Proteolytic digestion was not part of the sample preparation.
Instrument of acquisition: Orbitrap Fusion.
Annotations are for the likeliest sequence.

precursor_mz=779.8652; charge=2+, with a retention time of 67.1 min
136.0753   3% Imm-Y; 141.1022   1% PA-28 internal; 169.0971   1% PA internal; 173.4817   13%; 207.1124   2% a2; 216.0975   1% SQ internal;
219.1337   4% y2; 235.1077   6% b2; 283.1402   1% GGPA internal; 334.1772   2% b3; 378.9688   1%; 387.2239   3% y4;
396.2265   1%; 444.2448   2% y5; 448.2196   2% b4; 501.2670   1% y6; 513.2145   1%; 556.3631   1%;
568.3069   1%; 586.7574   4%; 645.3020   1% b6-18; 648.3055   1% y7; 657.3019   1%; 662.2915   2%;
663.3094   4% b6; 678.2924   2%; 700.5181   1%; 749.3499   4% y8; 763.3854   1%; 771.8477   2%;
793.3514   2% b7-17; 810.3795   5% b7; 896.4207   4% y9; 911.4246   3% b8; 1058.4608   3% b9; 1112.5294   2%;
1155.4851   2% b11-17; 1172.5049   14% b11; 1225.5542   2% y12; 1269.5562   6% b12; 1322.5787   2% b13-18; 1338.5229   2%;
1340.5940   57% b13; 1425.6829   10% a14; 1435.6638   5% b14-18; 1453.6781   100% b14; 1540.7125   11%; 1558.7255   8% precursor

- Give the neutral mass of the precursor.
  1557.716 Da, calculated as (m/z − 1.00728) × 2.

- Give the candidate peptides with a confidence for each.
  YAVNSQFTM[Oxidation]GGPAIS
Est. probability: 99%

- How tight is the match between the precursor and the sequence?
  Since the calculated m/z is 779.8639, the error works out to +1.6 ppm.